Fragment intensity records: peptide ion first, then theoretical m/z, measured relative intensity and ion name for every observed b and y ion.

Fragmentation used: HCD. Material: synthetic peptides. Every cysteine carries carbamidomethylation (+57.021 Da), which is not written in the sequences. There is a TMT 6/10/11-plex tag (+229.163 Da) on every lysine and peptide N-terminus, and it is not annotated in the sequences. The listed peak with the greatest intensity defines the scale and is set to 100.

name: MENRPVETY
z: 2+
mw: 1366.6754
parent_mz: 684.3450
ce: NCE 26
mzs: [182.081, 283.129, 361.211, 380.702, 478.763, 490.253, 543.284, 593.808, 608.293, 760.397, 878.437, 1007.479]
intensities: [16, 23, 12, 29, 11, 55, 100, 36, 27, 36, 73, 29]
annotation: ["y1", "y2", "b1", "b4 2+", "b6 2+", "b2", "b7 2+", "b8 2+", "y5", "b4", "y7", "y8"]

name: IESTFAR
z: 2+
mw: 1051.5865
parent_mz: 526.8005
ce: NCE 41
mzs: [175.119, 246.156, 343.254, 393.224, 472.297, 494.272, 559.329, 581.304, 660.377, 710.347, 807.445]
intensities: [100, 3, 10, 3, 12, 4, 12, 13, 25, 9, 9]
annotation: ["y1", "y2", "b1", "y3", "b2", "y4", "b3", "y5", "b4", "y6", "b5"]

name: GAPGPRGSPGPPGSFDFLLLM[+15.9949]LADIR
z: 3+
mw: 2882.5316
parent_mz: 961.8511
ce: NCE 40
mzs: [120.081, 175.119, 287.192, 288.203, 358.229, 383.232, 403.230, 411.743, 455.259, 474.267, 512.303, 532.296, 580.822, 587.351, 609.356, 629.349, 657.859, 701.375, 734.387, 832.423, 847.471, 905.957, 909.510, 939.495, 962.499, 1006.563, 1019.041, 1063.585, 1298.675, 1299.181, 1663.839]
intensities: [11, 26, 12, 100, 22, 2, 4, 1, 3, 2, 8, 7, 5, 4, 1, 1, 2, 3, 1, 25, 1, 9, 4, 1, 8, 2, 2, 6, 1, 1, 1]
annotation: ["immonium F", "y1", "b1", "y2", "b2", "b6 2+", "y3", "b7 2+", "b8 2+", "y4", "b4", "b10 2+", "b11 2+", "y5", "b5", "b12 2+", "b13 2+", "b14 2+", "y6", "b16 2+", "y7", "b17 2+", "b8", "y17 2+", "b18 2+", "b9", "b19 2+", "b10", "b24 2+", "y25 2+", "b16"]

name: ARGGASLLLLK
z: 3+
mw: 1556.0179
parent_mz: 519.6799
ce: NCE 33
mzs: [229.158, 245.184, 301.726, 321.698, 365.214, 376.276, 421.756, 478.298, 489.360, 534.840, 591.382, 602.444, 715.528, 729.421, 828.612, 842.505, 915.644, 955.589, 1068.673, 1181.757]
intensities: [2, 2, 3, 2, 13, 62, 38, 92, 100, 78, 18, 57, 15, 5, 2, 15, 1, 14, 6, 1]
annotation: ["b2 2+", "y2 2+", "y3 2+", "b5 2+", "b6 2+", "y1", "b7 2+", "b8 2+", "y2", "b9 2+", "b10 2+", "y3", "y4", "b6", "y5", "b7", "y6", "b8", "b9", "b10"]

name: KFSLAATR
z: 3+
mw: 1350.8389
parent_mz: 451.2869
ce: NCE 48
mzs: [175.119, 276.167, 294.218, 347.204, 367.752, 411.268, 418.241, 467.810, 503.328, 531.325, 587.428, 618.357, 734.497, 765.425, 821.529]
intensities: [100, 10, 14, 8, 21, 95, 19, 38, 21, 9, 4, 11, 2, 14, 5]
annotation: ["y1", "y2", "b1 2+", "y3", "b2 2+", "b3 2+", "y4", "b4 2+", "b5 2+", "y5", "b1", "y6", "b2", "y7", "b3"]